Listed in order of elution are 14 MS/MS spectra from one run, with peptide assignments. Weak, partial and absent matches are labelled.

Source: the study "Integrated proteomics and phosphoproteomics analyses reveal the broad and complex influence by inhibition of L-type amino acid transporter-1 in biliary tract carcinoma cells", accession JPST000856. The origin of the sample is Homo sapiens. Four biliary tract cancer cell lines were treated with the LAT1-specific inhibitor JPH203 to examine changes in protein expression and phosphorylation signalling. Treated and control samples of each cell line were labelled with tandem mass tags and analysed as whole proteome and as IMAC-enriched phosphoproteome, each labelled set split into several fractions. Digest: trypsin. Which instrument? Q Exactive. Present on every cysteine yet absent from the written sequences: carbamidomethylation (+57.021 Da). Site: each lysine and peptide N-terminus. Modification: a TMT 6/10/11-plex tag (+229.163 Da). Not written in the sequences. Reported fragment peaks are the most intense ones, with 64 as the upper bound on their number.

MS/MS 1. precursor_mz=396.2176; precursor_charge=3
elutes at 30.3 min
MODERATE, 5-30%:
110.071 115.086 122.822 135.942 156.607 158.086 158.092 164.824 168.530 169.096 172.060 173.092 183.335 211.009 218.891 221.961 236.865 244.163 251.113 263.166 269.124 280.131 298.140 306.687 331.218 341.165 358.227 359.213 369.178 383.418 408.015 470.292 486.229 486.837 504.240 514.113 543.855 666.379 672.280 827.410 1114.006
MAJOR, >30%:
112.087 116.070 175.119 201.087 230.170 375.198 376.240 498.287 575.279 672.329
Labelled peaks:
imm R-NH3 112.087
y1-NH3+ 158.092
PA internal 169.096
AE-CO internal 173.092
y1+ 175.119
AE internal 201.087
intact tag 230.170
PAE-H2O internal 280.131
PAE internal 298.140
b3++ 306.687
a1+ 331.218
b1+ 359.213
PAEA internal 369.178
y3+ 375.198
y4-H2O+ 486.229
b2-NH3+ 498.287
y4+ 504.240
y5+ 575.279
b4-NH3+ 666.379
y6+ 672.329
Likeliest peptide: ERPAEAER 0.95
Intensity explained: 59%; Protein match: Guanine nucleotide exchange factor VAV2 (VAV2, P52735); Location: 699-706

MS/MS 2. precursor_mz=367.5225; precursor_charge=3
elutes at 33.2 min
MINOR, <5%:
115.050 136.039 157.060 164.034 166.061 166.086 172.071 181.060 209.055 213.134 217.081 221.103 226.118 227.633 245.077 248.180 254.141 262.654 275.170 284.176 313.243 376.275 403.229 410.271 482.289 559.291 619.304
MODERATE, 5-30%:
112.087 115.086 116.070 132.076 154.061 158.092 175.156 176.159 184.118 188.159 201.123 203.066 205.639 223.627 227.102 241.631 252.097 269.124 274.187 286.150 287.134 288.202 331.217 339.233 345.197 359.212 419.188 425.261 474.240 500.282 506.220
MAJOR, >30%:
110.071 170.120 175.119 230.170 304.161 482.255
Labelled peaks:
imm H 110.071
imm R-NH3 112.087
y1-NH3+ 158.092
y1+ 175.119
b1++ 184.118
IS internal 201.123
SD internal 203.066
DE-CO internal 217.081
intact tag 230.170
b2++ 241.631
DE internal 245.077
y2-H2O+ 286.150
y2-NH3+ 287.134
y2+ 304.161
a1+ 339.233
y3+ 419.188
b2+ 482.255
y4+ 506.220
y5+ 619.304
Likeliest peptide: HDISDER 0.90
Intensity explained: 59%; Protein match: RNA-binding protein 5 (RBM5, P52756); Location: 89-95

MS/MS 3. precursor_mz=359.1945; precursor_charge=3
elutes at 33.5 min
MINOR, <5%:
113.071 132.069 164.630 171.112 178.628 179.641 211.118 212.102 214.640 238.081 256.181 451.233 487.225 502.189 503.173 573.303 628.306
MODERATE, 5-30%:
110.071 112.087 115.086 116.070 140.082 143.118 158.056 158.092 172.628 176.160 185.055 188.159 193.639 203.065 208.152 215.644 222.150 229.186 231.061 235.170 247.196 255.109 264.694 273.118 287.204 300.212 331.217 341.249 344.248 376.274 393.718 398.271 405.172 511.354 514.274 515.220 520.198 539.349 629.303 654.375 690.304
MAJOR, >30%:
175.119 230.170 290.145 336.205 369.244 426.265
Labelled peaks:
imm R-NH3 112.087
GL-CO internal 143.118
y1-NH3+ 158.092
GL internal 171.112
y1+ 175.119
b1++ 193.639
DD-CO internal 203.065
b2++ 222.150
intact tag 230.170
DD internal 231.061
y2-NH3+ 273.118
y2+ 290.145
b4++ 336.205
b5++ 393.718
y3+ 405.172
b2-NH3+ 426.265
b6++ 451.233
y4-H2O+ 502.189
y4-NH3+ 503.173
y4+ 520.198
b3-NH3+ 539.349
b4-NH3+ 654.375
y6+ 690.304
Likeliest peptide: RGLDDDR 0.99
Intensity explained: 61%; Protein match: Eukaryotic translation initiation factor 3 subunit A (EIF3A, Q14152)

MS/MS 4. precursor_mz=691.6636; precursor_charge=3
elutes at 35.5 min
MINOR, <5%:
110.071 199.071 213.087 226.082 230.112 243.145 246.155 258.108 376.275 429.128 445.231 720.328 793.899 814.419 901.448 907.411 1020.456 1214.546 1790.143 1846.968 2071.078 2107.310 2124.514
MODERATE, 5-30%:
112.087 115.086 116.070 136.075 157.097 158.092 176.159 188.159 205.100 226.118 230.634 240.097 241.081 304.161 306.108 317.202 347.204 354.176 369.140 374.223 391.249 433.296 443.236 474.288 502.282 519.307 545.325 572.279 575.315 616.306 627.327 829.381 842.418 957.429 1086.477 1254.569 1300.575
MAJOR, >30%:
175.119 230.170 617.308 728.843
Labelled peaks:
imm R-NH3 112.087
y1-NH3+ 158.092
y1+ 175.119
DP internal 213.087
PQ internal 226.118
QE-CO internal 230.112
intact tag 230.170
y3++ 230.634
QE-H2O internal 240.097
QE internal 258.108
y2+ 304.161
b1+ 317.202
PQQ internal 354.176
b2+ 374.223
y3-NH3+ 443.236
a3+ 474.288
b3+ 502.282
y4-NH3+ 572.279
b4+ 617.308
y11-NH3++ 720.328
y11++ 728.843
a6+ 814.419
y6-NH3+ 829.381
b6+ 842.418
y7-NH3+ 957.429
y8-NH3+ 1086.477
y9-NH3+ 1214.546
Likeliest peptide: SGQDPQQEQEQERER 0.98
Intensity explained: 62%; Protein match: Tether containing UBX domain for GLUT4 (ASPSCR1, Q9BZE9); Location: 287-301

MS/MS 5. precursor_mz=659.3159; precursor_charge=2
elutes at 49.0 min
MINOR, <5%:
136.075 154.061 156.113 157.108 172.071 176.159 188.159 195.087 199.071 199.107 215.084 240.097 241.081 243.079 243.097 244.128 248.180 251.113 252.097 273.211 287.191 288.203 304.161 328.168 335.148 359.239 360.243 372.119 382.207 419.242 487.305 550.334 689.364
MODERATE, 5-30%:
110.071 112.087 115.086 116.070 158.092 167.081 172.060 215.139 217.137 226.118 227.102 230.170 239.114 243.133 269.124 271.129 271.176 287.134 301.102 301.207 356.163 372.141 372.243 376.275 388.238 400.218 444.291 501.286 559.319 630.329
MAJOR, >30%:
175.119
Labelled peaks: no assignments
Likeliest peptide: no confident match

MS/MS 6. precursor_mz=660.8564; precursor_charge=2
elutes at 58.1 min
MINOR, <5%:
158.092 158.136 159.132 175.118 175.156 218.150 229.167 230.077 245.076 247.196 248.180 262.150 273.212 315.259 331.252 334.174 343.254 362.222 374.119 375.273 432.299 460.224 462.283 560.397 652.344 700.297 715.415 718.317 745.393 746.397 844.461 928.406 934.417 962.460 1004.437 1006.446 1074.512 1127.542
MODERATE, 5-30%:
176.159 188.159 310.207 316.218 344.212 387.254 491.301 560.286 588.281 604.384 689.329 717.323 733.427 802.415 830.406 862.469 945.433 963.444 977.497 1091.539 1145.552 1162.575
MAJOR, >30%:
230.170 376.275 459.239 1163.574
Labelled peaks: no assignments
Likeliest peptide: no confident match

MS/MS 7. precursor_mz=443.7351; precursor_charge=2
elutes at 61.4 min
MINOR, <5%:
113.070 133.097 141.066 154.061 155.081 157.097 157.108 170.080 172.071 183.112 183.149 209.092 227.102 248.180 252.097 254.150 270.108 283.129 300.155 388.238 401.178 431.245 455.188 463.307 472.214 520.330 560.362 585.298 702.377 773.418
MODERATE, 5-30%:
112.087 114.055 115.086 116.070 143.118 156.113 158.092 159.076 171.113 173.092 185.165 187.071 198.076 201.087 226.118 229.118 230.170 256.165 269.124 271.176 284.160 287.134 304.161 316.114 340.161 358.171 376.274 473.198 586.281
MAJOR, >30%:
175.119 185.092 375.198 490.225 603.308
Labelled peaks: no assignments
Likeliest peptide: unidentified

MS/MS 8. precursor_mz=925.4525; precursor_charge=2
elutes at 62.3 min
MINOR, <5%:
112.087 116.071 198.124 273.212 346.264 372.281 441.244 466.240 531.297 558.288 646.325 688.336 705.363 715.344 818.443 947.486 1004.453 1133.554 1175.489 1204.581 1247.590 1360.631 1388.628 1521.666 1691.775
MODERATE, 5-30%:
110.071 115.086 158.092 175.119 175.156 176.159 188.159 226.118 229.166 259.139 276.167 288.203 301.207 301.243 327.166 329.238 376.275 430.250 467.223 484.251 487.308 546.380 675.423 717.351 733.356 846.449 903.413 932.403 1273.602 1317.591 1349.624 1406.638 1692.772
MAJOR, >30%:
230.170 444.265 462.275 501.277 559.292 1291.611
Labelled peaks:
intact tag 230.170
a1+ 273.212
b1+ 301.207
y1+ 376.275
b2+ 430.250
a3+ 531.297
y3+ 546.380
b3+ 559.292
y4+ 675.423
b4+ 688.336
b6+ 932.403
b8+ 1175.489
y9-H2O+ 1273.602
y9+ 1291.611
Likeliest peptide: AEEEEDQDEGIK 0.90
Intensity explained: 38%; Protein match: Nectin-4 (NECTIN4, Q96NY8); Location: 468-479

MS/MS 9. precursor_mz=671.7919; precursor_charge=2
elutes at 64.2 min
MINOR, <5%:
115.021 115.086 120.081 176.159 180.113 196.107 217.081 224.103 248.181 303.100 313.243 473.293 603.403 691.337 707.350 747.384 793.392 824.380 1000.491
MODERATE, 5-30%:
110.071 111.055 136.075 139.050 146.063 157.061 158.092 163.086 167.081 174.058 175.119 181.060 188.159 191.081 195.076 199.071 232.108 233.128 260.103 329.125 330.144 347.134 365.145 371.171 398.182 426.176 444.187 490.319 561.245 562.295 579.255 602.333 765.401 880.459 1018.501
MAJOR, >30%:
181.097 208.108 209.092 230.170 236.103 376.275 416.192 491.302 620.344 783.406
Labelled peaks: no assignments
Likeliest peptide: no confident match

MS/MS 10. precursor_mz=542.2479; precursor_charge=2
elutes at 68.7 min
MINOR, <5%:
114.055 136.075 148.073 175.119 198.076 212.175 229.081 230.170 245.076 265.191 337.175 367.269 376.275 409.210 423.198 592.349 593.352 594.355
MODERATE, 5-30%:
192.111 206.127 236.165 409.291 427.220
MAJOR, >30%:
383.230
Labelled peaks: no assignments
Likeliest peptide: none found

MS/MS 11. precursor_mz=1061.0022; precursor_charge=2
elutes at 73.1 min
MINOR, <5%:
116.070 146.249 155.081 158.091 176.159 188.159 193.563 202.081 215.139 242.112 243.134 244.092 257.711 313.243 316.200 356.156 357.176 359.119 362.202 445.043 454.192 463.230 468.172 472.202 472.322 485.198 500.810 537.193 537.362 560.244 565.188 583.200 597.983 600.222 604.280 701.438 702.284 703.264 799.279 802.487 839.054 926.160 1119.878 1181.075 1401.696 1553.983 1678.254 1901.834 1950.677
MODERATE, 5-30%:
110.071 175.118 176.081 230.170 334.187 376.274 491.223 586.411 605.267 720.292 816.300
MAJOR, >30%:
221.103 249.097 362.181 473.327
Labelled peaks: no assignments
Likeliest peptide: not identified

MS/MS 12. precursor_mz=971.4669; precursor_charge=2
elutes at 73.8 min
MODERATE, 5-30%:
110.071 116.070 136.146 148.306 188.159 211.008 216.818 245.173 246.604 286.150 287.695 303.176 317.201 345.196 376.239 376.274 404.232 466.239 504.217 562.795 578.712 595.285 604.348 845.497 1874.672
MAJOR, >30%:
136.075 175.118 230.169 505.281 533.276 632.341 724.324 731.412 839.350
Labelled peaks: no assignments
Likeliest peptide: no peptide assigned

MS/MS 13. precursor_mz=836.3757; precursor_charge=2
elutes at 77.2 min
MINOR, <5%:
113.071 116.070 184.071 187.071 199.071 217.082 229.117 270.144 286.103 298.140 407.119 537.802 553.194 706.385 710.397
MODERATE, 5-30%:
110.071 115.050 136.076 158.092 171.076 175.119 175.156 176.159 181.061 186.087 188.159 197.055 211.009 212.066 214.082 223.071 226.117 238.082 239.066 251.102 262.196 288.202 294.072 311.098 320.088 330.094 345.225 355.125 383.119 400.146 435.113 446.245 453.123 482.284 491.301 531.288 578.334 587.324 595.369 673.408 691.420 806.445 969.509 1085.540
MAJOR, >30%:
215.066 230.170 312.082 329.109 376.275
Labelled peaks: no assignments
Likeliest peptide: no peptide assigned

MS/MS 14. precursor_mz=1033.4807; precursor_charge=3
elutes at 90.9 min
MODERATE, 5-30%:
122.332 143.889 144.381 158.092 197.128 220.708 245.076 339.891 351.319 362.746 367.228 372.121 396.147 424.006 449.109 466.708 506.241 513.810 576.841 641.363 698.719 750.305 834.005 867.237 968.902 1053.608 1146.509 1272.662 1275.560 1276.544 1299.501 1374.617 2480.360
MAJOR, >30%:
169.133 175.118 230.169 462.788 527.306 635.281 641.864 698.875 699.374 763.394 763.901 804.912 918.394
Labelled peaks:
y1-NH3+ 158.092
y1+ 175.118
intact tag 230.169
ED internal 245.076
b2++ 362.746
b1+ 367.228
b4++ 462.788
y4+ 506.241
b5++ 527.306
b6++ 576.841
y5+ 635.281
b7++ 641.363
b8++ 698.875
b8++ isotope 699.374
y6+ 750.305
b9++ 763.394
b9++ isotope 763.901
b10-H2O++ 804.912
y8-H3PO4+ 918.394
b5+ 1053.608
y10-H3PO4+ 1146.509
y11-H3PO4+ 1275.560
y12-H3PO4+ 1374.617
Likeliest peptide: HKAEEVEDETVELDVS[Phospho]DEEMAR 0.99
Intensity explained: 65%; Protein match: M-phase phosphoprotein 6 (MPHOSPH6, Q99547); Location: 95-116